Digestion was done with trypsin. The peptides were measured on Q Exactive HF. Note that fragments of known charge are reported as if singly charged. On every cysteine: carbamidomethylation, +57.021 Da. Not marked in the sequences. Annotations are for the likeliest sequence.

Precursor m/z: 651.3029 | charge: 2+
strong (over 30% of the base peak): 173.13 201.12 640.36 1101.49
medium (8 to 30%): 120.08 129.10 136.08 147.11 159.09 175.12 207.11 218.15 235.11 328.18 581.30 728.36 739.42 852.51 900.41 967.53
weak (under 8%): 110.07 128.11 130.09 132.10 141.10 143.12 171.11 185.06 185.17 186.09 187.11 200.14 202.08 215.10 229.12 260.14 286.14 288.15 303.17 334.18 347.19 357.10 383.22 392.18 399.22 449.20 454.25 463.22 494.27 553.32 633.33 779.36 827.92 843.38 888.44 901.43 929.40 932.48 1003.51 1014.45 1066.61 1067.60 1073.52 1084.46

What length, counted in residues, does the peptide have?
The peptide has 12 residues.

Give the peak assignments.
173.13 → a2
201.12 → b2
1101.49 → y10
235.11 → internal FS
207.11 → internal FS-CO
728.36 → y6
900.41 → y8
581.30 → y5
218.15 → y2
120.08 → imm F
129.10 → y1-H2O
147.11 → y1
1014.45 → y9
494.27 → y4
202.08 → internal SN
347.19 → y3
1084.46 → b10
130.09 → y1-NH3
200.14 → y2-H2O
288.15 → b3

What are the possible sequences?
SISNGDFSFEAK [0.99]